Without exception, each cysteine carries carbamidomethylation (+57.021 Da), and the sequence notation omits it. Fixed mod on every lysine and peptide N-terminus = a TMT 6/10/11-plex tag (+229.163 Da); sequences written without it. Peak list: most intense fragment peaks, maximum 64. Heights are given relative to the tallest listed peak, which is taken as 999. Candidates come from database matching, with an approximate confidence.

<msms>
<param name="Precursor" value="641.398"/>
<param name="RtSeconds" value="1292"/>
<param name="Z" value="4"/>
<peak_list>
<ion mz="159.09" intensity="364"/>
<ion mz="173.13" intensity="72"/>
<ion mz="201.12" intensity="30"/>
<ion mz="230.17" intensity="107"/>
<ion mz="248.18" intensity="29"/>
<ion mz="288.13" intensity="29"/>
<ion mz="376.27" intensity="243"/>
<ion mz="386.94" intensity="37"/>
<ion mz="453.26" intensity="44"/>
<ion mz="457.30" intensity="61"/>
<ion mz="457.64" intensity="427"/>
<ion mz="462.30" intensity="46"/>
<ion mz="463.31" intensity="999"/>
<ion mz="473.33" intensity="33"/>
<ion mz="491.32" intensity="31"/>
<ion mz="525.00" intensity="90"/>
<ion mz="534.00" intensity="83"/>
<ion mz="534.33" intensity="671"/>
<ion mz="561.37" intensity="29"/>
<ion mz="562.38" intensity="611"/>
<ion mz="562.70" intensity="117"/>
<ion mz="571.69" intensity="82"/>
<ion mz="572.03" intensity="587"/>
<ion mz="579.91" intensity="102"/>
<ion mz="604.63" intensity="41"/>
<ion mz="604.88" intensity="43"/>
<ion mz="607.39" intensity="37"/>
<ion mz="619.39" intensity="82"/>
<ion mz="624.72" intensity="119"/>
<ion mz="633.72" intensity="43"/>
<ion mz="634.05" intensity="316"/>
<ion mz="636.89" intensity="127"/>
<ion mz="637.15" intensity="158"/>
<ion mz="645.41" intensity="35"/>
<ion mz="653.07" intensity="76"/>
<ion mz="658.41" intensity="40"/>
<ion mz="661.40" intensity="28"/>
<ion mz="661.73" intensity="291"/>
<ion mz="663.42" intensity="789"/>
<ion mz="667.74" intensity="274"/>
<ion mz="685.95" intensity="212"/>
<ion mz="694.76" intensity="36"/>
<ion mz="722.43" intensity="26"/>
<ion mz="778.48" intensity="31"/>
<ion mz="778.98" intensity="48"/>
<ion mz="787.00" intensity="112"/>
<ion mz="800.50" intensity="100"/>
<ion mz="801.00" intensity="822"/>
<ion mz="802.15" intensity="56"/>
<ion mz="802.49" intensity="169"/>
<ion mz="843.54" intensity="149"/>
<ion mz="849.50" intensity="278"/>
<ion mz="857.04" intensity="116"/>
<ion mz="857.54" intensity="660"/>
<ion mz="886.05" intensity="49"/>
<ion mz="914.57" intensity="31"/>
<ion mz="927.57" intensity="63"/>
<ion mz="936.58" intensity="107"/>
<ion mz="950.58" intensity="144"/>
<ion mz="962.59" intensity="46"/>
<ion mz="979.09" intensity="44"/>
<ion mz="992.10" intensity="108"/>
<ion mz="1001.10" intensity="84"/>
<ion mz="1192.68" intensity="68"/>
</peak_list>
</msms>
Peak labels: y1 at 376.27; y2 at 463.31; y3 at 562.38; y4 at 663.42; y5 at 849.50; y6 at 962.59; y8 at 1192.68; b4^2+ at 579.91; b4^3+ at 386.94; b6^2+ at 685.95; b6^3+ at 457.64; b7^3+ at 491.32; b8^2+ at 801.00; b8^3+ at 534.33; b9^2+ at 857.54; b9^3+ at 572.03; b10^2+ at 950.58; b10^3+ at 634.05; b11^2+ at 1001.10; b11^3+ at 667.74; y4-H2O at 645.41; b11-H2O^2+ at 992.10; prec-H2O^4+ at 636.89; prec-NH3^4+ at 637.15; int(TV-CO) at 173.13; int(TV) at 201.12; int(WT) at 288.13; imm. W at 159.09; cleaved tag at 230.17
Top hit: KTLKPDTEIWTVSK (very high, 99%)
Modifications: only the fixed ones
Elemental formula: C107[13C]16H204N22[15N]4O31
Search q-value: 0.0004
Protein match: Carbon-sulfur lyase-like protein (CTHT_0051380, G0SDD3)
Protein positions: 106-119
Measured neutral mass: 2561.563 Da
Stretches of unproven order: K1-K4, P5-D6

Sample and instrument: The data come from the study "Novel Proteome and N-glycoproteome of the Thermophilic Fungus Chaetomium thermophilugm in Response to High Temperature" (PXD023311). Sample from Thermochaetoides thermophila. Sample details: strain: CGMCC 3.17990; material: mycelium; medium: CCM medium; time: 3 days growth; temperature: 30, 50 and 55 °C mixed in one TMT set; fraction: 2. Protein cleavage by trypsin. The mass spectrometer used was Q Exactive Plus, with HCD as the fragmentation method.